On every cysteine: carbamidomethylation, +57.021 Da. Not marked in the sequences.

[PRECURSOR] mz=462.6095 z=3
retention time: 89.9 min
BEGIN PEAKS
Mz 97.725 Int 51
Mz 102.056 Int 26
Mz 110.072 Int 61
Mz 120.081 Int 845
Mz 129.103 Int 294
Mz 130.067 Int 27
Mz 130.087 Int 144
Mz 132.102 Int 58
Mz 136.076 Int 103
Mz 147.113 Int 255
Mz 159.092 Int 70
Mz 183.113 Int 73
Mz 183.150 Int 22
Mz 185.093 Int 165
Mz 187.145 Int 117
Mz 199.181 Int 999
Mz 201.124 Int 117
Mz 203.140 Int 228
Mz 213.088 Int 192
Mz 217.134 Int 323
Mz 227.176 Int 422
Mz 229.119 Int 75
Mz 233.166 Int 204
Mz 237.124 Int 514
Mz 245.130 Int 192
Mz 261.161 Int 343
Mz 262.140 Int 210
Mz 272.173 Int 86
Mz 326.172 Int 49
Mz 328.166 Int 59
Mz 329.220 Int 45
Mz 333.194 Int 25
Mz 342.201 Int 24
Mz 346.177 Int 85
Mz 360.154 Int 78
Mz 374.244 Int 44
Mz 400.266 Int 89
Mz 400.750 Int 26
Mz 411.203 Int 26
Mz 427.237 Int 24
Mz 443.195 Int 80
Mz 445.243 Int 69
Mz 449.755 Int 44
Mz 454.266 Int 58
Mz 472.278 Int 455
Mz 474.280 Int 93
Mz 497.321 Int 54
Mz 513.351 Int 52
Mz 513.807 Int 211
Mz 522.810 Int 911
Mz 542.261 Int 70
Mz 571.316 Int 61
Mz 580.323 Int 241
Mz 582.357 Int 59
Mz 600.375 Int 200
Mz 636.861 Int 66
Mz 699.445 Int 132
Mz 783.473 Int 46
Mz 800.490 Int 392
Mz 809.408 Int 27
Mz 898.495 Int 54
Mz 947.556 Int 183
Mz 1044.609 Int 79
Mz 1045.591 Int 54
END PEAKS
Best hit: ILDPFTVKPIDK (prob. 99%)
Modifications: none | Elemental formula: C66H108N14O18 | Calculated mass: 1384.7966 Da | Precursor error: +7.3 ppm | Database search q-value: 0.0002 | Measured neutral mass: 1384.807 Da | Residues whose order the peaks leave open: P9-I10
Annotated peaks:
BEGIN PEAKS
Mz 97.725 Int 51 n/a
Mz 102.056 Int 26 n/a
Mz 110.072 Int 61 n/a
Mz 120.081 Int 845 immonium F
Mz 129.103 Int 294 y1-H2O
Mz 130.067 Int 27 n/a
Mz 130.087 Int 144 y1-NH3
Mz 132.102 Int 58 n/a
Mz 136.076 Int 103 n/a
Mz 147.113 Int 255 y1
Mz 159.092 Int 70 n/a
Mz 183.113 Int 73 internal TV-H2O
Mz 183.150 Int 22 n/a
Mz 185.093 Int 165 internal DP-CO
Mz 187.145 Int 117 n/a
Mz 199.181 Int 999 a2
Mz 201.124 Int 117 internal TV
Mz 203.140 Int 228 n/a
Mz 213.088 Int 192 internal DP
Mz 217.134 Int 323 internal PF-CO
Mz 227.176 Int 422 b2
Mz 229.119 Int 75 internal LD
Mz 233.166 Int 204 n/a
Mz 237.124 Int 514 n/a
Mz 245.130 Int 192 internal PF
Mz 261.161 Int 343 n/a
Mz 262.140 Int 210 y2
Mz 272.173 Int 86 n/a
Mz 326.172 Int 49 internal LDP
Mz 328.166 Int 59 internal PFT-H2O
Mz 329.220 Int 45 internal TVK
Mz 333.194 Int 25 n/a
Mz 342.201 Int 24 b3
Mz 346.177 Int 85 internal PFT
Mz 360.154 Int 78 internal DPF
Mz 374.244 Int 44 n/a
Mz 400.266 Int 89 n/a
Mz 400.750 Int 26 y7++
Mz 411.203 Int 26 n/a
Mz 427.237 Int 24 n/a
Mz 443.195 Int 80 n/a
Mz 445.243 Int 69 internal PFTV
Mz 449.755 Int 44 n/a
Mz 454.266 Int 58 y4-H2O
Mz 472.278 Int 455 y4
Mz 474.280 Int 93 y8++
Mz 497.321 Int 54 n/a
Mz 513.351 Int 52 n/a
Mz 513.807 Int 211 y9-H2O++
Mz 522.810 Int 911 y9++
Mz 542.261 Int 70 n/a
Mz 571.316 Int 61 y10-H2O++
Mz 580.323 Int 241 y10++
Mz 582.357 Int 59 y5-H2O
Mz 600.375 Int 200 y5
Mz 636.861 Int 66 y11++
Mz 699.445 Int 132 y6
Mz 783.473 Int 46 y7-NH3
Mz 800.490 Int 392 y7
Mz 809.408 Int 27 n/a
Mz 898.495 Int 54 n/a
Mz 947.556 Int 183 y8
Mz 1044.609 Int 79 y9
Mz 1045.591 Int 54 n/a
END PEAKS

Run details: Material from Nematostella vectensis was analysed. Sample conditions: material: whole polyps (3 females pooled); strain: North Carolina population; treatment: control (20 °C, normal conditions). Protein digestion was performed with trypsin. Data were collected with HCD fragmentation on Q Exactive.